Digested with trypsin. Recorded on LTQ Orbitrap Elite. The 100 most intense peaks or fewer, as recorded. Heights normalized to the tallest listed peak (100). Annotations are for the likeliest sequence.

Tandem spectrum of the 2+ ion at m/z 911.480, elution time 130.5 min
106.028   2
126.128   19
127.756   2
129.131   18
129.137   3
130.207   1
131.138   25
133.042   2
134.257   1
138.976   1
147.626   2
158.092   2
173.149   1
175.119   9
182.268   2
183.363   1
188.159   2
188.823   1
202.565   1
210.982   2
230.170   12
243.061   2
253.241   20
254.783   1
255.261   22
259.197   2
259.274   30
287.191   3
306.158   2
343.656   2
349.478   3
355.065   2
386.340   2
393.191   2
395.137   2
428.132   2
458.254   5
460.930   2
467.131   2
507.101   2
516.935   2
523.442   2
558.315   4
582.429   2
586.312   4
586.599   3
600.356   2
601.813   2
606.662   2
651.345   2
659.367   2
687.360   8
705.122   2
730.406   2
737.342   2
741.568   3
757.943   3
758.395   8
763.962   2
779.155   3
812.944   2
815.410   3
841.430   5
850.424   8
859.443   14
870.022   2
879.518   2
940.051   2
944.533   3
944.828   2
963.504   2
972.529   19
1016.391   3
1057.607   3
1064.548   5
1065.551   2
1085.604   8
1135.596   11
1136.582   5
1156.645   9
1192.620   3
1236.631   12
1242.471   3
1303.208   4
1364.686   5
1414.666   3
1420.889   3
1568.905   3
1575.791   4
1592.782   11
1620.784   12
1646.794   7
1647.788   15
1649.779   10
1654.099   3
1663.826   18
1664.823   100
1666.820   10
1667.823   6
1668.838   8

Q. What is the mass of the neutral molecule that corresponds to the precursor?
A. The m/z less the proton mass (1.00728), all multiplied by 2, is 1820.945 Da.

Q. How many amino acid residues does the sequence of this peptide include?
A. Length: 15 residues.

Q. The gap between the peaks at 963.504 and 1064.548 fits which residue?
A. A residue mass of 101.048, that of threonine (T), matches the observed gap of 101.044.

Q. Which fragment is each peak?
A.
tag reporter: 126.128
tag reporter: 129.131
tag reporter: 129.137
tag reporter: 131.138
immonium C(cam): 133.042
y1-NH3: 158.092
y1: 175.119
intact tag: 230.170
a1: 259.197
b1: 287.191
y2: 306.158
y3: 393.191
b3: 458.254
a4: 558.315
b4: 586.312
a5: 659.367
b5: 687.360
a6: 730.406
y6: 737.342
b6: 758.395
b7-H2O: 841.430
y7: 850.424
b7: 859.443
a8: 944.533
y8: 963.504
b8: 972.529
y9: 1064.548
y9 M+1: 1065.551
b9: 1085.604
y10: 1135.596
b10: 1156.645
y11: 1236.631
y12: 1364.686

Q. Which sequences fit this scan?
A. [TMT6plex]-GGNQTATIIALC[Carbamidomethyl]SMR (confidence 0.99)

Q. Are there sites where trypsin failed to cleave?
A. The peptide contains none.